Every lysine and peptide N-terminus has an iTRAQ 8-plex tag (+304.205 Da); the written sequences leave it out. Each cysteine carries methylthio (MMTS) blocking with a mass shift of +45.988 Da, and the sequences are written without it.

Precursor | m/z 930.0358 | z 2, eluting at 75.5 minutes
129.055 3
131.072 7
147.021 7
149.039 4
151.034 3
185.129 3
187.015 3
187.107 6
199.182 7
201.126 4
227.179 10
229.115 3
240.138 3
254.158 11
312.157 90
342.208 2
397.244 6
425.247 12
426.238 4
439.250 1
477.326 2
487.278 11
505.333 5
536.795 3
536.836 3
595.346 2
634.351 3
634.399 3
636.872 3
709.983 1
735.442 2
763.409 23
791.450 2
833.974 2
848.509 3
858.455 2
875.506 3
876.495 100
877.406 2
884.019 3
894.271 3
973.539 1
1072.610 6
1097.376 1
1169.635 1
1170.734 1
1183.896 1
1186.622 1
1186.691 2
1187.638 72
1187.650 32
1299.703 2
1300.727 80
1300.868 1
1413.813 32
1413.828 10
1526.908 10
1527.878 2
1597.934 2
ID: SLEELPVDIILASVG (confident, 99%)
PTMs: only the fixed ones
Theoretical neutral mass: 1858.0606 Da
Error: -1.9 ppm
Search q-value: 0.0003
Protein: Coatomer subunit gamma-1 (COPG1, Q9Y678)
Residues: 860-874
Residues whose order the peaks leave open: S1-L2, S13-G15
Ion assignments:
129.055 3 none
131.072 7 none
147.021 7 none
149.039 4 none
151.034 3 none
185.129 3 internal LA
187.015 3 none
187.107 6 internal SV
199.182 7 none
201.126 4 none
227.179 10 none
229.115 3 none
240.138 3 none
254.158 11 none
312.157 90 internal PVD
342.208 2 none
397.244 6 none
425.247 12 none
426.238 4 none
439.250 1 none
477.326 2 a2
487.278 11 none
505.333 5 b2
536.795 3 none
536.836 3 none
595.346 2 none
634.351 3 none
634.399 3 none
636.872 3 none
709.983 1 none
735.442 2 none
763.409 23 b4
791.450 2 none
833.974 2 none
848.509 3 none
858.455 2 none
875.506 3 none
876.495 100 b5
877.406 2 none
884.019 3 none
894.271 3 none
973.539 1 b6
1072.610 6 b7
1097.376 1 none
1169.635 1 b8-H2O
1170.734 1 none
1183.896 1 none
1186.622 1 none
1186.691 2 none
1187.638 72 none
1187.650 32 b8
1299.703 2 none
1300.727 80 b9
1300.868 1 none
1413.813 32 b10
1413.828 10 none
1526.908 10 b11
1527.878 2 none
1597.934 2 b12

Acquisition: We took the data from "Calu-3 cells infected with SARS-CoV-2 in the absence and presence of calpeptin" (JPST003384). Sample species: Homo sapiens. Peptides were produced with trypsin as the protease. Source instrument: TripleTOF 5600.